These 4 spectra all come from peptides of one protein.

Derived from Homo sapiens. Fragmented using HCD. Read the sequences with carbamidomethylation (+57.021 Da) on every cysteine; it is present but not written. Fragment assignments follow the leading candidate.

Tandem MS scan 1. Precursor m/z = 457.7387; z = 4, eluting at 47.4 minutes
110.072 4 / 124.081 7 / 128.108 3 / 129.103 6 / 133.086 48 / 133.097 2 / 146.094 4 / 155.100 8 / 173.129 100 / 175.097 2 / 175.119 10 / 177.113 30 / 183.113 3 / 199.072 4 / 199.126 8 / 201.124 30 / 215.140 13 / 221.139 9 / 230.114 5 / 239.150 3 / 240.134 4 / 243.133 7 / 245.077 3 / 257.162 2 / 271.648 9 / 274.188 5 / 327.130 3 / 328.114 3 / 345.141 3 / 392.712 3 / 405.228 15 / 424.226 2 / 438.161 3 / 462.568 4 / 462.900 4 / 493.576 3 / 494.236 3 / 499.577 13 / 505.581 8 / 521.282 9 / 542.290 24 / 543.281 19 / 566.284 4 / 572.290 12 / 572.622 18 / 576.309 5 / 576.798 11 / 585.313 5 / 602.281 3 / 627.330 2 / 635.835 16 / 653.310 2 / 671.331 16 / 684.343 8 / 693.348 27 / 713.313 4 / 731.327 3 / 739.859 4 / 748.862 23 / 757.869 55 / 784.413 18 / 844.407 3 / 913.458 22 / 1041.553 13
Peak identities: y1 +R at 175.119, y2 +V at 274.188, y3 +M at 405.228, y4 +H at 542.290, y4^2 at 271.648, y5 +E at 671.331, y6 +L at 784.413, y6^2 at 392.712, y7 +E at 913.458, y8 +K at 1041.553, y8^2 at 521.282, y9^2 +Q at 585.313, y10^2 +T at 635.835, y10^3 at 424.226, y11^2 +D at 693.348, y11^3 at 462.568, y12^2 +E at 757.869, y12^3 at 505.581, y13^3 +L at 543.281, y14^3 +S at 572.290, b2 +IS at 201.124, y2-NH3 at 257.162, y9-H2O^2 at 576.309, y9-NH3^2 at 576.798, y11-H2O^2 at 684.343, y12-H2O^2 at 748.862, b2-H2O at 183.113, a2 at 173.129, int(LE-CO) at 215.140, int(TQ) at 230.114, int(LE) at 243.133, int(ED) at 245.077, int(DTQ-H2O) at 327.130, int(DTQ) at 345.141, imm. H at 110.072, y11^3 13C at 462.900, y14^3 13C at 572.622
Ranked matches:
1) ISLEDTQKELEHMVR [0.99]

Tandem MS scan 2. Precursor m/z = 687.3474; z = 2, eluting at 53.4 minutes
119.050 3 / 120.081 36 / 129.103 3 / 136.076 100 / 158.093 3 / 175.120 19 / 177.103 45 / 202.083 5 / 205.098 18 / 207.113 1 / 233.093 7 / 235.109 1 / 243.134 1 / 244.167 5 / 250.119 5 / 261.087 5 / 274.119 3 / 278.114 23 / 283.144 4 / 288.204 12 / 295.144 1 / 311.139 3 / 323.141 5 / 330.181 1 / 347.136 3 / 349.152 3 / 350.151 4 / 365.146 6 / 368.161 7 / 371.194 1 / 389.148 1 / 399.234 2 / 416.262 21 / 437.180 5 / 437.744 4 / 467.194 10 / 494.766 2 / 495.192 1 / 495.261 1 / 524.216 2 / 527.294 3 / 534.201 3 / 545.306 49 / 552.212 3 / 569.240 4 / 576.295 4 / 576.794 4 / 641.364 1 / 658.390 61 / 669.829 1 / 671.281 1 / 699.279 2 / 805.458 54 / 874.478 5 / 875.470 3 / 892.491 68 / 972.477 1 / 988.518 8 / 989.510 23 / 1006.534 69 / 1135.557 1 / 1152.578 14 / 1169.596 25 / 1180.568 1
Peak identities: y1 +R at 175.120, y2 +L at 288.204, y3 +Q at 416.262, y4 +E at 545.306, y5 +L at 658.390, y6 +F at 805.458, y7 +S at 892.491, y8 +N at 1006.534, y9 +Y at 1169.596, b2 +GF at 205.098, b3 +Y at 368.161, b5 +NS at 569.240, y1-NH3 at 158.093, y3-NH3 at 399.234, y4-H2O at 527.294, y5-NH3 at 641.364, y7-H2O at 874.478, y7-NH3 at 875.470, y7-H2O^2 at 437.744, y8-H2O at 988.518, y8-NH3 at 989.510, y8-H2O^2 at 494.766, y8-NH3^2 at 495.261, y9-NH3 at 1152.578, y9-H2O^2 at 576.295, y9-NH3^2 at 576.794, b3-H2O at 350.151, b5-NH3 at 552.212, b6-NH3 at 699.279, a2 at 177.103, int(NS) at 202.083, int(SF-CO) at 207.113, int(SF) at 235.109, int(LE) at 243.134, int(YN-CO) at 250.119, int(YN) at 278.114, int(FY-CO) at 283.144, int(FY) at 311.139, int(YNS-H2O) at 347.136, int(NSF) at 349.152, int(YNS) at 365.146, int(LEQ) at 371.194, imm. F at 120.081, imm. Y at 136.076
Ranked matches:
1) GFYNSFLEQLR [0.99]

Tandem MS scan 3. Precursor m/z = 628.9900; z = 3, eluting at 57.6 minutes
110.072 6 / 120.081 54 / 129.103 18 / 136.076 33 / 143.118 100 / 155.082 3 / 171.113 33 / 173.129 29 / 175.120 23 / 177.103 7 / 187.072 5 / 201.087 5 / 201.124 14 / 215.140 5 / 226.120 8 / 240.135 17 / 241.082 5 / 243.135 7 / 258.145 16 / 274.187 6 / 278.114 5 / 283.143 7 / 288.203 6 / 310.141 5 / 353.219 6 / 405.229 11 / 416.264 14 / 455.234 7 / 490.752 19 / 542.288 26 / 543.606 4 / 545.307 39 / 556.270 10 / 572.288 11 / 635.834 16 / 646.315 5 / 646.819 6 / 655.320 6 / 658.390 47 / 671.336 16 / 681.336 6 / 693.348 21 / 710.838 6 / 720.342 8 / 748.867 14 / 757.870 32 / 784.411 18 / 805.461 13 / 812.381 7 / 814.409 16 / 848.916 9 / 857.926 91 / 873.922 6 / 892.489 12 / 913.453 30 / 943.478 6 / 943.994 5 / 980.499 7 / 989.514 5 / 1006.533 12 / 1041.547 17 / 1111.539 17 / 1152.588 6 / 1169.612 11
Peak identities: y1 +R at 175.120, y2 +V at 274.187, y3 +M at 405.229, y4 +H at 542.288, y5 +E at 671.336, y6 +L at 784.411, y7 +E at 913.453, y8 +K at 1041.547, y9 +Q at 1169.612, y10^2 +T at 635.834, y11^2 +D at 693.348, y12^2 +E at 757.870, y13^2 +L at 814.409, y14^2 +S at 857.926, y14^3 at 572.288, b2 +GI at 171.113, b3 +S at 258.145, y9-NH3 at 1152.588, y12-H2O^2 at 748.867, y14-H2O^2 at 848.916, b3-H2O at 240.135, b4-H2O at 353.219, a2 at 143.118, int(IS-CO) at 173.129, int(IS) at 201.124, int(LE-CO) at 215.140, int(LE) at 243.135, imm. H at 110.072
Ranked matches:
1) GISLEDTQKELEHMVR [0.99]

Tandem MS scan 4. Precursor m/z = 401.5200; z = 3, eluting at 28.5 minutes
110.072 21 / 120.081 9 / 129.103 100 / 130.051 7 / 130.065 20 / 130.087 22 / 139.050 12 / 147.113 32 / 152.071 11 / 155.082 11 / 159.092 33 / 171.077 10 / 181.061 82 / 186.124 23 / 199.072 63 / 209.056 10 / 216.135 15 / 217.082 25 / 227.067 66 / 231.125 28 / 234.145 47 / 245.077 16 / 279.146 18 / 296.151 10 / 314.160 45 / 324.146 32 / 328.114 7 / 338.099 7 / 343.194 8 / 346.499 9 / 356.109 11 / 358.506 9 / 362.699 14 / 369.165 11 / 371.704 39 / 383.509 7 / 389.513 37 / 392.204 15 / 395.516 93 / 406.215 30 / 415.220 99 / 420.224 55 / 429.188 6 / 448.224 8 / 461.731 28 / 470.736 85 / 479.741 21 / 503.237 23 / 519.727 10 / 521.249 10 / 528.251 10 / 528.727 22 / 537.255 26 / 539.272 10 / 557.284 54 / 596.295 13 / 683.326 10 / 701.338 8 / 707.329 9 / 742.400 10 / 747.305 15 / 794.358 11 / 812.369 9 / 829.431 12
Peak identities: y1 +K at 147.113, y2 +S at 234.145, y3 +W at 420.224, y4 +H at 557.284, y4^2 at 279.146, y5^2 +K at 343.194, y6 +G at 742.400, y6^2 at 371.704, y7 +S at 829.431, y7^2 at 415.220, y8^2 +E at 479.741, y9^2 +D at 537.255, y9^3 at 358.506, b2 +ED at 245.077, b9^2 at 528.727, y1-H2O at 129.103, y1-NH3 at 130.087, y2-H2O at 216.135, y4-H2O at 539.272, y6-H2O^2 at 362.699, y7-H2O^2 at 406.215, y8-H2O^2 at 470.736, y9-H2O^2 at 528.251, b2-H2O at 227.067, b3-H2O at 356.109, a2 at 217.082, prec-H2O^3 at 395.516, int(GK) at 186.124, int(HW-CO) at 296.151, int(HW) at 324.146, imm. H at 110.072, imm. W at 159.092
Ranked matches:
1) EDESGKHWSK [0.99]

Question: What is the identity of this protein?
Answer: D-aminoacyl-tRNA deacylase 1 (DTD1, Q8TEA8).

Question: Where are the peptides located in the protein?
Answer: GISLEDTQKELEHMVR (32-47), ISLEDTQKELEHMVR (33-47), EDESGKHWSK (56-65), GFYNSFLEQLR (104-114).

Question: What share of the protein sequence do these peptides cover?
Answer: 37 of 209 residues covered (18%).